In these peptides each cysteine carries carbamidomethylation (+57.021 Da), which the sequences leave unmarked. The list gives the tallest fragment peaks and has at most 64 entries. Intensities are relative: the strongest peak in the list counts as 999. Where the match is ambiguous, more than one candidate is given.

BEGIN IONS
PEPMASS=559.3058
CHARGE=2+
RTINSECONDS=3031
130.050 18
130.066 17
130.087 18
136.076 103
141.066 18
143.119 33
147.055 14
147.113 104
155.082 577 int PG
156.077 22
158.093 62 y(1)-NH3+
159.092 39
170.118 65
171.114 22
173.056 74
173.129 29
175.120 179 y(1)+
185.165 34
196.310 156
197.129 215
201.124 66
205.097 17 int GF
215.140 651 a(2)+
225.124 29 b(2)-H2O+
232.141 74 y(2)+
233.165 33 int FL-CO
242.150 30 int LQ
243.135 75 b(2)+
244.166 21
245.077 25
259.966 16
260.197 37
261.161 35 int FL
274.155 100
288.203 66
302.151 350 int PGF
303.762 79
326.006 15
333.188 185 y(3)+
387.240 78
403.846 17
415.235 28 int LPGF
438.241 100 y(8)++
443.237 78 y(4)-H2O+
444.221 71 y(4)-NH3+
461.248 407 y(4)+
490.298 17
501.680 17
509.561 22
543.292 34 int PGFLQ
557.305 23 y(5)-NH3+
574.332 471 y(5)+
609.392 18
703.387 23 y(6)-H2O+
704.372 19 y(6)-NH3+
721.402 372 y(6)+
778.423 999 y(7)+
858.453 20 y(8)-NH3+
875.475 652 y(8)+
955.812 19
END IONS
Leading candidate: ELPGFLQTGR
Est. probability: 99%
Next best: -
Molecular formula: C50H80N14O15 | Calculated mass: 1116.5928 Da | Mass error: +3.8 ppm | Explained intensity: 78% | Bonds covered: 8 of 9

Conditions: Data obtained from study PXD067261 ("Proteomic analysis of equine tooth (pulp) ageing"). Sample source (organism): Equus caballus. Sample details: material: dental pulp of cheek tooth; extract: guanidine hydrochloride extract. Protein cleavage by trypsin. The data come from Q Exactive HF.